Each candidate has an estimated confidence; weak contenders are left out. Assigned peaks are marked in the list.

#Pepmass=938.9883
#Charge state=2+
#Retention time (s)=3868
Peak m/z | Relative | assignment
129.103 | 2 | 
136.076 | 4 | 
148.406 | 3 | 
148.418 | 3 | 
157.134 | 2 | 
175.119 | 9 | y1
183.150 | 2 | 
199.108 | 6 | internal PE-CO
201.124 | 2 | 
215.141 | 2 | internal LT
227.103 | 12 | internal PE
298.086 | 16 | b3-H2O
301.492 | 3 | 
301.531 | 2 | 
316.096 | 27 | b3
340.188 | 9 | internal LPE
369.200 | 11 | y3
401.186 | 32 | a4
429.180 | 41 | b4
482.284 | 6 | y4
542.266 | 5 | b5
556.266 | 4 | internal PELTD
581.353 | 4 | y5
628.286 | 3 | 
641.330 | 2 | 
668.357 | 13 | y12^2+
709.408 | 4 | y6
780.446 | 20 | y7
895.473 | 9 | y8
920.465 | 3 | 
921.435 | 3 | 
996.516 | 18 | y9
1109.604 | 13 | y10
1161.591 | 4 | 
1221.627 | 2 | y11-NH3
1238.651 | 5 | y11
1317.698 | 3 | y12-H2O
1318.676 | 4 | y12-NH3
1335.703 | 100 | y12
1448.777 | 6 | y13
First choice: C[+39.9949]TALLPELTDAQVIGHR
Assignment confidence: 0.70

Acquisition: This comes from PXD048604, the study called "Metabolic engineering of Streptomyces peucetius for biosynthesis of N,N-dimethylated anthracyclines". This sample is of Streptomyces peucetius subsp. caesius origin. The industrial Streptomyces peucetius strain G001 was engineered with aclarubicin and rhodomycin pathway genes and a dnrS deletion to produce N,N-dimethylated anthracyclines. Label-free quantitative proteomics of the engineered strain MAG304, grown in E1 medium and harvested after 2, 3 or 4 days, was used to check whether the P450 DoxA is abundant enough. The protease here was trypsin. Instrument: Q Exactive HF (fragmentation by HCD).